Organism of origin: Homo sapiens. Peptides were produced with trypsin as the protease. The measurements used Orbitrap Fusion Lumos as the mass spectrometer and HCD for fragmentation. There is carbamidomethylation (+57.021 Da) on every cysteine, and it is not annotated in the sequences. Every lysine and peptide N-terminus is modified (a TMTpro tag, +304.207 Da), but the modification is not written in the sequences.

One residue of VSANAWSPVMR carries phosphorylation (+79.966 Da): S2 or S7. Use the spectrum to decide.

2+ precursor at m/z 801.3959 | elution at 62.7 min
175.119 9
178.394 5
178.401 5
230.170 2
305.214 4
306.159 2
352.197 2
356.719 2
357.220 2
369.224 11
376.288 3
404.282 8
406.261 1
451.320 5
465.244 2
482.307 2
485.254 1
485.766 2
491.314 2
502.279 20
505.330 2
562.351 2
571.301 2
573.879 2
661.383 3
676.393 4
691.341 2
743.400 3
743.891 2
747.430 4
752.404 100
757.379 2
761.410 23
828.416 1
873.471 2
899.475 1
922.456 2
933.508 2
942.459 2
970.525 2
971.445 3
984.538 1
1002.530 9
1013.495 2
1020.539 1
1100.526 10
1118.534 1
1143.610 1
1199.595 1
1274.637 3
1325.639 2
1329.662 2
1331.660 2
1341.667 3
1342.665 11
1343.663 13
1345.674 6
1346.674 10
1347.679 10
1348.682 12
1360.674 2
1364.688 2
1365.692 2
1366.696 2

Placement on S7 fits b2 at 491.314, b4 at 676.393 and b5 at 747.430; placement on S2 does not. S7 is the modified position, so the peptide reads VSANAWS(+79.97)PVMR.

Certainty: confident
Annotation: 175.12 = y1, 305.21 = tag ion, 306.16 = y2, 376.29 = a1, 404.28 = b1, 485.25 = y4-17, 491.31 = b2, 502.28 = y4, 562.35 = b3, 571.30 = y5-98, 676.39 = b4, 747.43 = b5, 752.40 = precursor-98^2, 757.38 = y6-98, 828.42 = y7-98, 933.51 = b6, 942.46 = y8-98, 1002.53 = b7-98, 1013.50 = y9-98